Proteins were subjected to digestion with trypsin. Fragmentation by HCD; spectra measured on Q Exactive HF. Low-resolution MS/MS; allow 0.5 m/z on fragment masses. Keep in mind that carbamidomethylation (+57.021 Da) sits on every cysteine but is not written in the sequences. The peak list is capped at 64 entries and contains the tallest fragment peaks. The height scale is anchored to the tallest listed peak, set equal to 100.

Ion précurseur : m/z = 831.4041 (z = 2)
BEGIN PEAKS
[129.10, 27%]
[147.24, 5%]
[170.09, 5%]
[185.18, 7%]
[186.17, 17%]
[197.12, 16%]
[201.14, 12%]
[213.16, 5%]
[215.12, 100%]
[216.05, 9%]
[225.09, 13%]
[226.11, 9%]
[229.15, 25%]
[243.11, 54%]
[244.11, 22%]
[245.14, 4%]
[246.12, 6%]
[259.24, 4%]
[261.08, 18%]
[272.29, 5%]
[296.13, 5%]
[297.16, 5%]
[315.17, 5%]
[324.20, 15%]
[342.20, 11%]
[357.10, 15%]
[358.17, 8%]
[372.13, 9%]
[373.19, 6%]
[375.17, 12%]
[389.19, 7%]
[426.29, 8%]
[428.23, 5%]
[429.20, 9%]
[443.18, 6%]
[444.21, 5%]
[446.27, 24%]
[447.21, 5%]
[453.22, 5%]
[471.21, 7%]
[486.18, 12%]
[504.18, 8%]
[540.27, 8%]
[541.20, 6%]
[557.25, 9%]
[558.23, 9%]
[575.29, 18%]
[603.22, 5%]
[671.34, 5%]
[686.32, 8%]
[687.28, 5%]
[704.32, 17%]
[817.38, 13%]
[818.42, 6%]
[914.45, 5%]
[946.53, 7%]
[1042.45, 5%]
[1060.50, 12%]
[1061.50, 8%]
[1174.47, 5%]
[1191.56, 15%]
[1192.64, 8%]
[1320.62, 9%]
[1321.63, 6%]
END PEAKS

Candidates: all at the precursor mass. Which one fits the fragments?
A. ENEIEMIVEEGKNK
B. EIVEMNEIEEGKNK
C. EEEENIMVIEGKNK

B, that is, EIVEMNEIEEGKNK. Match counts for b and y ions: 9 for A, 14 for B and 6 for C.

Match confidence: 99%
Annotation:
147.24,y1
261.08,y2
389.19,y3
446.27,y4
575.29,y5
704.32,y6
817.38,y7
946.53,y8
1060.50,y9
1191.56,y10
1320.62,y11
243.11,b2
342.20,b3
471.21,b4
129.10,y1-H2O
372.13,y3-NH3
428.23,y4-H2O
429.20,y4-NH3
557.25,y5-H2O
686.32,y6-H2O
1042.45,y9-H2O
1174.47,y10-NH3
225.09,b2-H2O
324.20,b3-H2O
453.22,b4-H2O
215.12,a2
443.18,a4
447.21,y4 13C
818.42,y7 13C
1061.50,y9 13C
1192.64,y10 13C
1321.63,y11 13C